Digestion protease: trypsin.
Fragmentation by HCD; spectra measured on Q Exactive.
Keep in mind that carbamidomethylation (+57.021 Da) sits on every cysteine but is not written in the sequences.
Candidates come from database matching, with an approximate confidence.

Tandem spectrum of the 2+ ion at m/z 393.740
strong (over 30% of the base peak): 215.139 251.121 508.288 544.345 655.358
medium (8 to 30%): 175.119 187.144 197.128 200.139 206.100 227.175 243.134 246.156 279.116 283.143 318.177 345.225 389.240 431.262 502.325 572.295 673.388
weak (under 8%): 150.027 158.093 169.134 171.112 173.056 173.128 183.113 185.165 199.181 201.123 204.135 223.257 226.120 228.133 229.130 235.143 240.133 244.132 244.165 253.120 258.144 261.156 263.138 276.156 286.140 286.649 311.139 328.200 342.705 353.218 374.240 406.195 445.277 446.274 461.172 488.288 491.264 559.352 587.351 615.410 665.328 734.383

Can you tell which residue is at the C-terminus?
Lysine [K].

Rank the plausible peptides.
LELLGNK
How sure: very strong, 98%

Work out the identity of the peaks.
215.139,a2
243.134,b2
244.132,y2-NH3
261.156,y2
318.177,y3
431.262,y4
544.345,y5
673.388,y6

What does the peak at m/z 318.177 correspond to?
The peak at m/z 318.177 is y3: the last 3 residues (GNK), charge 1+.

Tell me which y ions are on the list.
y2, y3, y4, y5 and y6.

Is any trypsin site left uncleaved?
None present.

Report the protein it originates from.
Magnesium transport protein CorA (corA, O67018), residues 155 to 161.